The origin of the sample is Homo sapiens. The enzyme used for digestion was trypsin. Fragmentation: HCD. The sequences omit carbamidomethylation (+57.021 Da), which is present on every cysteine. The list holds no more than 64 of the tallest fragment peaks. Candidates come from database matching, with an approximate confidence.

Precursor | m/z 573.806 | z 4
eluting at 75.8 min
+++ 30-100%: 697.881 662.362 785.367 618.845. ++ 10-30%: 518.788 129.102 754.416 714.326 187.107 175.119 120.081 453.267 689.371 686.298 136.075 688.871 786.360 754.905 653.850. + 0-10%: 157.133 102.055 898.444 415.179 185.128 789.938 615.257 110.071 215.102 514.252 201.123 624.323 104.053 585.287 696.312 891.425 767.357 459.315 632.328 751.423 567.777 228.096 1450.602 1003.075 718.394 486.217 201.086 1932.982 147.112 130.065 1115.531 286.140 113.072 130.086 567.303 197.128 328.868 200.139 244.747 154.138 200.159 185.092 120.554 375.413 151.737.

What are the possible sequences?
#1 VPSTEAEALASSLMGLFEKRR (confidence 0.98)

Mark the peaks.
102.055 (E immonium) | 104.053 (M immonium) | 120.081 (F immonium) | 157.133 (internal-AL-CO) | 175.119 (y1) | 185.092 (internal-PS) | 185.128 (internal-AL) | 197.128 (b2) | 201.086 (internal-EA) | 201.123 (internal-SL) | 286.140 (internal-PST) | 415.179 (internal-PSTE) | 453.267 (y7++) | 459.315 (y3) | 486.217 (internal-PSTEA) | 514.252 (b5) | 518.788 (y8++) | 585.287 (b6) | 615.257 (internal-PSTEAE) | 618.845 (y10++) | 653.850 (y11-NH3++) | 662.362 (y11++) | 688.871 (y12-H2O++) | 689.371 (y12-NH3++) | 696.312 (b7-H2O) | 697.881 (y12++) | 714.326 (b7) | 718.394 (y5-NH3) | 754.416 (y13++) | 767.357 (b8-H2O) | 785.367 (b8) | 789.938 (y14++) | 898.444 (b9)

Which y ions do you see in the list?
y1, y3, y7, y8, y10, y11, y12, y13 and y14.